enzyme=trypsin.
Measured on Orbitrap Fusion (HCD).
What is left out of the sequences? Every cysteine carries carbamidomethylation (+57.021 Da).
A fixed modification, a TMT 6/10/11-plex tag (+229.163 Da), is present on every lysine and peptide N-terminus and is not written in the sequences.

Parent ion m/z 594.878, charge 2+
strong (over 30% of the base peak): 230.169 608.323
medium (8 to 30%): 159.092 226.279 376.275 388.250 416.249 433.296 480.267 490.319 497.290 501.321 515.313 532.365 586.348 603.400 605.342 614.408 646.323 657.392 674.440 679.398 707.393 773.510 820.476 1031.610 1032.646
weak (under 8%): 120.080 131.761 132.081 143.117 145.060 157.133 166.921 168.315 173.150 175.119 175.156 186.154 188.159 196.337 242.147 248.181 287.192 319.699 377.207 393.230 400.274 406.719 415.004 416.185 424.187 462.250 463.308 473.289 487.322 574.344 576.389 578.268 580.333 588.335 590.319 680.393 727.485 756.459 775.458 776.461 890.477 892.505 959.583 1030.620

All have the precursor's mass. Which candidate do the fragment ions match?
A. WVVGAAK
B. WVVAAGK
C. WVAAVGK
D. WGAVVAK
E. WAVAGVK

(C)
The number of matched b and y ions is 5 for A, 7 for B, 11 for C, 3 for D and 7 for E.

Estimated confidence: 99%
Annotated peaks: 159.09 [imm W] | 230.17 [cleaved tag] | 376.28 [y1+] | 388.25 [a1+] | 416.25 [b1+] | 433.30 [y2+] | 487.32 [a2+] | 515.31 [b2+] | 532.37 [y3+] | 586.35 [b3+] | 603.40 [y4+] | 657.39 [b4+] | 674.44 [y5+] | 756.46 [b5+] | 773.51 [y6+]